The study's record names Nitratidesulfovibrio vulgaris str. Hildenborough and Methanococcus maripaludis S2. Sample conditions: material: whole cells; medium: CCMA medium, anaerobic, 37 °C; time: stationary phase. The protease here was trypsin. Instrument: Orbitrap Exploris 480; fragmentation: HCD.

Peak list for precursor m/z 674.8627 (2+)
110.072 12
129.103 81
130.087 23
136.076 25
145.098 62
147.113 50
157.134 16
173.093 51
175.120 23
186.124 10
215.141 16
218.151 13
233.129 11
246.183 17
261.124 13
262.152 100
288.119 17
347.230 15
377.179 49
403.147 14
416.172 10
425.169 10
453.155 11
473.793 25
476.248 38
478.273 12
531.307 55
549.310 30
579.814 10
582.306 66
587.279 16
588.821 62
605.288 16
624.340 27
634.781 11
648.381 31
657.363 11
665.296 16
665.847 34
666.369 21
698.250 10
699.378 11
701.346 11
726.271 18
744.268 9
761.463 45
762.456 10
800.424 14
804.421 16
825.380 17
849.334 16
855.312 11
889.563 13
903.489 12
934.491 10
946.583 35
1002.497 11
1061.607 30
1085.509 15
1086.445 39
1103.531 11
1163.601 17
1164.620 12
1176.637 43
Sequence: TADDGKLVAMTVK
Assignment confidence: 0.99
Mods: none
Molecular formula: C57H101N15O20S
Monoisotopic mass: 1347.7068 Da
Precursor error: +3.0 ppm
Intensity explained: 51%
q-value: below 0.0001
Protein: Co-chaperonin GroES (groES, Q72AL5)
Species: Nitratidesulfovibrio vulgaris
Measured neutral mass: 1347.711 Da
Stretches of unproven order: none
Fragment matches: 147.113 y1; 246.183 y2; 347.230 y3; 478.273 y4; 549.310 y5; 648.381 y6; 761.463 y7; 889.563 y8; 946.583 y9; 473.793 y9²⁺; 1061.607 y10; 531.307 y10²⁺; 1176.637 y11; 588.821 y11²⁺; 624.340 y12²⁺; 173.093 b2; 288.119 b3; 403.147 b4; 701.346 b7; 800.424 b8; 1002.497 b10; 1103.531 b11; 129.103 y1-H2O; 130.087 y1-NH3; 579.814 y11-H2O²⁺; 145.098 a2; 186.124 GK internal